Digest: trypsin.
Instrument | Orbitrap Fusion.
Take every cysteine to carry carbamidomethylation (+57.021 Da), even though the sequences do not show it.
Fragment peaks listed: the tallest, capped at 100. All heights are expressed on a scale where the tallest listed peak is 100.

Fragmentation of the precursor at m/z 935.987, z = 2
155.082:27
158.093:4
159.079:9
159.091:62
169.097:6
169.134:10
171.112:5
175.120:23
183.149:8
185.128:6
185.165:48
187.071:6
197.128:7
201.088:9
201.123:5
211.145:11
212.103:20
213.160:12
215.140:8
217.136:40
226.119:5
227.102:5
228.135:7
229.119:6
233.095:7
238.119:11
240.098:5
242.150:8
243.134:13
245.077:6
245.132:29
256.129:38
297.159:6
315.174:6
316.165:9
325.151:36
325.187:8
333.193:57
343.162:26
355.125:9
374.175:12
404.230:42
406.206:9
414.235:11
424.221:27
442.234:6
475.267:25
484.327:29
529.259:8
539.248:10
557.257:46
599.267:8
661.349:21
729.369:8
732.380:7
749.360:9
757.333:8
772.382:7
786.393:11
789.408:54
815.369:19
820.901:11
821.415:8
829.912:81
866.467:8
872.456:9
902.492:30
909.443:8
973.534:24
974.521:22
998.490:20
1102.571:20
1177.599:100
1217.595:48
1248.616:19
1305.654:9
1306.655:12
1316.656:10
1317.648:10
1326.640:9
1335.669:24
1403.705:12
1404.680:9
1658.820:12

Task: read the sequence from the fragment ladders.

The precursor appears at m/z 935.987 with charge 2+; its neutral mass is 1869.959 Da.

y fragments, read from the C-terminus, starting with one water and one proton (19.018):
y2 333.193: +314.175 = a gap consistent with K + W
y3 404.230: +71.037 = A
y4 475.267: +71.037 = A
y5 661.349: +186.082 = W
y6 732.380: +71.031 = A
y7 789.408: +57.028 = G
y8 902.492: +113.084 = L/I
y9 973.534: +71.042 = A
y10 1102.571: +129.037 = E
y11 1217.595: +115.024 = D
y12 1316.656: +99.061 = V
y13 1403.705: +87.049 = S
y ion 1658.820: +255.115 = an unassigned stretch
Gap between the last y ion and the whole peptide (MH+): 212.15 = a gap consistent with L/I + V

Sequence with mass gaps: <gap 212.15><gap 255.115>SVDEALGAWAA<gap 314.175>. Read L as L or I.

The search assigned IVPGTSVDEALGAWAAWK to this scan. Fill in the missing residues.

- IV: calculated 212.152, observed 212.15
- PGT: calculated 255.122, observed 255.115
- WK: calculated 314.174, observed 314.175
Its calculated mass is 1869.962 Da, and the precursor gives 1869.959.

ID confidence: 99%
Peak assignments:
ion	m/z
imm. W	159.091
a2	185.165
b2	213.160
PGT-H2O internal	238.119
ALG internal	242.150
PGT internal	256.129
y2-NH3	316.165
y2	333.193
PGTS internal	343.162
y3	404.230
PGTSV internal	442.234
y4	475.267
PGTSVD internal	557.257
y5	661.349
y6	732.380
y7-NH3	772.382
y7	789.408
y16-H2O 2+	820.901
y16 2+	829.912
y8	902.492
y9	973.534
y10	1102.571
y11	1217.595
y12	1316.656
y12 isotope	1317.648
y13	1403.705
y16	1658.820
Probably mixed in: MLEYSAPFALAETWSR, charge 2, m/z 936.45; its peaks: y1 175.120, b2 245.132, b3 374.175, y6 749.360, y10 1177.599, y12 1335.669